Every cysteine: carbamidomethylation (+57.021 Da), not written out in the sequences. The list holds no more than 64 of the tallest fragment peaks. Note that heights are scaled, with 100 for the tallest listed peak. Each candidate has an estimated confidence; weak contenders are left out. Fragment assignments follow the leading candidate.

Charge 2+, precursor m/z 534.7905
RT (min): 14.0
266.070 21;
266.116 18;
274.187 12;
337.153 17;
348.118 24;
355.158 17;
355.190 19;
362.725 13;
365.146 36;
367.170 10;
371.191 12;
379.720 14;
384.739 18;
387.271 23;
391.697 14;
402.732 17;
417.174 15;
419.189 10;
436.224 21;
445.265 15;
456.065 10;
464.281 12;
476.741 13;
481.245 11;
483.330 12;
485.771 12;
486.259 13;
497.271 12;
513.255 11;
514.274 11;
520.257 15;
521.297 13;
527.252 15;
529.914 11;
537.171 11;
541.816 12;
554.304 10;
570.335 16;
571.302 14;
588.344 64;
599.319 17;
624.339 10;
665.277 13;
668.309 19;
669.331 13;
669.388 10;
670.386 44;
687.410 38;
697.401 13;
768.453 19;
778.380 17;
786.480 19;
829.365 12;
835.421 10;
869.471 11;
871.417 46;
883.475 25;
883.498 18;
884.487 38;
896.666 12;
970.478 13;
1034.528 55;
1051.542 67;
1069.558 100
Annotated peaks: 274.187 [y2]; 387.271 [y3]; 588.344 [y5]; 687.410 [y6]; 786.480 [y7]; 883.498 [y8]; 481.245 [b5]; 570.335 [y5-H2O]; 670.386 [y6-NH3]; 384.739 [y7-H2O++]; 497.271 [y9-H2O++]; 365.146 [b4-NH3]; 778.380 [b8-NH3]
Top candidate: GQD[Dehydrated]VVNSIVR
Certainty: strong
PTMs: dehydration on D3 | Theoretical neutral mass: 1067.5724 Da | Error: -5.5 ppm | Bonds covered: 6 of 9 | Observed mass: 1067.566 Da

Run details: The sample material stems from Akkermansia muciniphila ATCC BAA-835. Conditions of this sample: strain: ATCC BAA-835; treatment: monoculture; medium: BHI base medium; material: cell pellet; time: 24 h. Digestion of the proteins employed trypsin. Which instrument? timsTOF Pro.